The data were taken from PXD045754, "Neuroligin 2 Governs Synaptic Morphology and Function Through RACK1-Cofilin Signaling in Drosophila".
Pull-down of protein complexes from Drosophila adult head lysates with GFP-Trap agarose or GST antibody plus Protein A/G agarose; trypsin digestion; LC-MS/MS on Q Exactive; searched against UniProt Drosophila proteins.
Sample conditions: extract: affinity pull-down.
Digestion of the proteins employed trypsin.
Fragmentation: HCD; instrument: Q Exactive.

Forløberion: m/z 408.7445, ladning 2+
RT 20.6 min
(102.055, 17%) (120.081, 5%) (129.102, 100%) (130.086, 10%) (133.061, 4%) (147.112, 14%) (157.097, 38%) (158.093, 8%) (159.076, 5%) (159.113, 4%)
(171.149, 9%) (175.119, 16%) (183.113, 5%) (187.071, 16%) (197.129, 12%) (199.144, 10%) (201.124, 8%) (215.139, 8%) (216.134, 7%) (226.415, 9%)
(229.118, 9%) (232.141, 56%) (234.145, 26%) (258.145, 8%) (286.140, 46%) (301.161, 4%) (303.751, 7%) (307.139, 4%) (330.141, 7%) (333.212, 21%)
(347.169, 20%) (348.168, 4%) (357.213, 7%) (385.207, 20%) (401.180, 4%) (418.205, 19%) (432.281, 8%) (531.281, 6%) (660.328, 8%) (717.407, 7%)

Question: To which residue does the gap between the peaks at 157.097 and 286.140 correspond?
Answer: The spacing of 129.043 matches glutamate (E), whose residue mass is 129.043.

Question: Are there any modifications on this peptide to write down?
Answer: No reportable modification.

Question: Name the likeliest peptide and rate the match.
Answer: VGEVVVSK [99%]

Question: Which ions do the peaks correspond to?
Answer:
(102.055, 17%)[imm E] (120.081, 5%)[?] (129.102, 100%)[a2] (130.086, 10%)[y1-NH3] (133.061, 4%)[?] (147.112, 14%)[y1] (157.097, 38%)[b2] (158.093, 8%)[?] (159.076, 5%)[int. GE-CO] (159.113, 4%)[?]
(171.149, 9%)[int. VV-CO] (175.119, 16%)[?] (183.113, 5%)[?] (187.071, 16%)[int. GE] (197.129, 12%)[?] (199.144, 10%)[int. VV] (201.124, 8%)[int. EV-CO] (215.139, 8%)[?] (216.134, 7%)[y2-H2O] (226.415, 9%)[?]
(229.118, 9%)[int. EV] (232.141, 56%)[?] (234.145, 26%)[y2] (258.145, 8%)[a3] (286.140, 46%)[b3] (301.161, 4%)[?] (303.751, 7%)[?] (307.139, 4%)[?] (330.141, 7%)[?] (333.212, 21%)[y3]
(347.169, 20%)[?] (348.168, 4%)[?] (357.213, 7%)[a4] (385.207, 20%)[b4] (401.180, 4%)[?] (418.205, 19%)[?] (432.281, 8%)[y4] (531.281, 6%)[?] (660.328, 8%)[?] (717.407, 7%)[y7]

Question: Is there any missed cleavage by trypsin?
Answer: None.